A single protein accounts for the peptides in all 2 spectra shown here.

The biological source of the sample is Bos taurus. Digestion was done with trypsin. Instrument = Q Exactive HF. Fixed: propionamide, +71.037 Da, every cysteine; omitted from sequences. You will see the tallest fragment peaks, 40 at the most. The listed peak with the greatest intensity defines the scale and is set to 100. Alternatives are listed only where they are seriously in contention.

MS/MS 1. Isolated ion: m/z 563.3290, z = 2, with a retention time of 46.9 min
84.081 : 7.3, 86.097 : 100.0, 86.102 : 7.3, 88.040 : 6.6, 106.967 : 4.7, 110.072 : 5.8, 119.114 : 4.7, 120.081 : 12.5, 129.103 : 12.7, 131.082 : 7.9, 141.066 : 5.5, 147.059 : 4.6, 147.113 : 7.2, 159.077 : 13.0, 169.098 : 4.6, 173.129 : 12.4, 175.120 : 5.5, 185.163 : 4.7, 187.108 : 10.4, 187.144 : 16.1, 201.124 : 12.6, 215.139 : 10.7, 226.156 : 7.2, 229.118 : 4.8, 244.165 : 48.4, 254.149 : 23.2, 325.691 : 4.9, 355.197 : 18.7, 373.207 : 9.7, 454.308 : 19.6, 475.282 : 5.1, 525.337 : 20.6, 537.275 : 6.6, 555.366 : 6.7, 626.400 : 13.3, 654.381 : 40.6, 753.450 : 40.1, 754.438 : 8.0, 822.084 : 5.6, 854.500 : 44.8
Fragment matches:
* 147.113 = y1+ +K
* 244.165 = y2+ +P
* 525.337 = y5+ +APL
* 654.381 = y6+ +E
* 753.450 = y7+ +V
* 854.500 = y8+ +T
* 159.077 = b2+ +GT
* 373.207 = b4+ +LT
* 129.103 = y1-H2O+
* 226.156 = y2-H2O+
* 141.066 = b2-H2O+
* 254.149 = b3-H2O+
* 355.197 = b4-H2O+
* 131.082 = a2+
* 169.098 = internal AP
* 173.129 = internal TV-CO
* 187.144 = internal TL-CO
* 201.124 = internal TV
* 215.139 = internal TL
* 229.118 = internal VE
* 84.081 = immonium K-NH3
* 86.097 = immonium L/I
Likeliest peptide: GTLTVEAPLPK
Estimated probability: 99%
Other candidates: n/a

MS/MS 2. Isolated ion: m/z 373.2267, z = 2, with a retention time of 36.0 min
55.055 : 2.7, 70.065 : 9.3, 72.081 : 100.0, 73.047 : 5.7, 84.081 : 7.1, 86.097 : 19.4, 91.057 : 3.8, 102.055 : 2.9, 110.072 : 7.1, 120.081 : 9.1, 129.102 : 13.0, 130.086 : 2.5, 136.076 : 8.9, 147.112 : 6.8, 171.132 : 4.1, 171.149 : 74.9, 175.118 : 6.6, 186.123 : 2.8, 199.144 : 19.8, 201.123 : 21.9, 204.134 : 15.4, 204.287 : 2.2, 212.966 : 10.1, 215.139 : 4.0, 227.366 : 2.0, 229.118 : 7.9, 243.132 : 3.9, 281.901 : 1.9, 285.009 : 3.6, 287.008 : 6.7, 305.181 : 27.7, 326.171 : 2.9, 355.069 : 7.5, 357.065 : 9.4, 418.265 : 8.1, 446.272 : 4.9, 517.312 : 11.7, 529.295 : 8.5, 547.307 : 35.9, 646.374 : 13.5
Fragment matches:
* 147.112 = y1+ +K
* 204.134 = y2+ +G
* 305.181 = y3+ +T
* 418.265 = y4+ +I
* 547.307 = y5+ +E
* 646.374 = y6+ +V
* 199.144 = b2+ +VV
* 129.102 = y1-H2O+
* 130.086 = y1-NH3+
* 186.123 = y2-H2O+
* 201.123 = y4-NH3++
* 529.295 = y5-H2O+
* 171.149 = a2+
* 215.139 = internal IT
* 229.118 = internal VE
* 243.132 = internal EI
* 72.081 = immonium V
* 84.081 = immonium K-NH3
* 86.097 = immonium L/I
* 102.055 = immonium E
Likeliest peptide: VVEITGK
Estimated probability: 99%
Other candidates: n/a

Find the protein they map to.
Heat shock protein beta-1 (HSPB1, Q3T149).

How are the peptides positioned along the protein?
VVEITGK (113-119), GTLTVEAPLPK (157-167).

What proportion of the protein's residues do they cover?
18 of its 201 residues (9%).